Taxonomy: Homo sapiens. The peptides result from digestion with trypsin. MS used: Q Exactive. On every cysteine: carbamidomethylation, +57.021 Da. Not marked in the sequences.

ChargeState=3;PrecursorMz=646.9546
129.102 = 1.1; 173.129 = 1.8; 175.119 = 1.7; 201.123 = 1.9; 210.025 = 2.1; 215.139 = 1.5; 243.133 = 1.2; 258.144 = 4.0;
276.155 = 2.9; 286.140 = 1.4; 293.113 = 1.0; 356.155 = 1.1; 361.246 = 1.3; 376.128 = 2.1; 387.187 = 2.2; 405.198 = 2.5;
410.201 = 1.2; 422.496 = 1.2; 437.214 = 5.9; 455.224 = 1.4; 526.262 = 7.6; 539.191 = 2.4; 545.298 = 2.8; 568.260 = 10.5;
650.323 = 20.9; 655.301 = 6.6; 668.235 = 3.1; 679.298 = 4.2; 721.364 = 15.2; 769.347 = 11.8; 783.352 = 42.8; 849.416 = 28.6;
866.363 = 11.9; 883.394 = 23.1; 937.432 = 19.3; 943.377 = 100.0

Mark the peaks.
mz,ion
129.102,y1-H2O
258.144,y2-H2O
276.155,y2
293.113,internal YE
356.155,b4
376.128,internal CSQ
387.187,y3-H2O
405.198,y3
437.214,b5-H2O
455.224,b5
526.262,b6
539.191,internal CSQY
568.260,y4
655.301,b7
679.298,y5-NH3
769.347,b8
783.352,y6
866.363,b9-NH3
883.394,b9
943.377,y7

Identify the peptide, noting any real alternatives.
NPGSVAENNLCSQYEEK (confidence 99%)

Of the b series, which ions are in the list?
b4, b5, b6, b7, b8 and b9.

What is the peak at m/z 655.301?
Peak m/z 655.301 -> b7: the first 7 residues (NPGSVAE), charge 1+.

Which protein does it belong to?
Interferon-induced GTP-binding protein Mx1 (MX1, P20591), residues 32 to 48.